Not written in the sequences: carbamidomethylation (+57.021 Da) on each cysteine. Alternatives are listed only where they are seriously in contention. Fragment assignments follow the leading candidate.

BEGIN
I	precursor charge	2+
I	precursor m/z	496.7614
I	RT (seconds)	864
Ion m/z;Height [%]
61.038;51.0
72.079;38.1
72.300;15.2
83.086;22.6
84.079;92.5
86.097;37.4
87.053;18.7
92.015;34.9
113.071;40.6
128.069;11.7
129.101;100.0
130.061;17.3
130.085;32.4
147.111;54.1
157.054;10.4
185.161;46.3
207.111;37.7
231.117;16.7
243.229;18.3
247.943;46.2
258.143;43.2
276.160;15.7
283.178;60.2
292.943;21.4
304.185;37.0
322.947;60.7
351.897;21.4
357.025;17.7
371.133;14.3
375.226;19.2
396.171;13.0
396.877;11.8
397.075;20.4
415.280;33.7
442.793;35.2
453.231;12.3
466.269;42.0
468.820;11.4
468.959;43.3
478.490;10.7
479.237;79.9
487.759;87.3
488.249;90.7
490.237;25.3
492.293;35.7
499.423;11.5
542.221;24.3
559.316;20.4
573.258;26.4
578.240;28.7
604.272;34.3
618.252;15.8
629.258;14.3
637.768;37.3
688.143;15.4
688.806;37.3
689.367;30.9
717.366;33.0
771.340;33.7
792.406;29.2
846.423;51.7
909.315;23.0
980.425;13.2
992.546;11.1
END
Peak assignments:
- y1-H2O, 129.101
- precursor-NH3^2, 488.249
- precursor-H2O^2, 487.759
- y1, 147.111
- b7, 846.423
- y2-H2O, 258.143
- immonium L/I, 86.097
- b5, 604.272
- b6, 717.366
- y1-NH3, 130.085
- a6, 689.367
- b4, 490.237
- immonium N, 87.053
- y2, 276.160
First choice: FRGENLEK, fairly high, 90%
Modified residues: none | Formula: C43H69N13O14 | Calculated mass: 991.5087 Da | Precursor mass error: -0.4 ppm | Explained intensity: 31% | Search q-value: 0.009 | Source protein: Putative aldo-keto reductase 1 (L484_024588, W9RQW4) | Observed mass: 991.508 Da | Order taken from the database: F1-E4

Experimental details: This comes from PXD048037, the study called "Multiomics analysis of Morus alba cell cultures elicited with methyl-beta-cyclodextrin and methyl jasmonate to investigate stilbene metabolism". This sample is of Morus alba origin. The sample was digested using trypsin. MS2 spectra: CID, acquired on 6550 iFunnel Q-TOF LC/MS.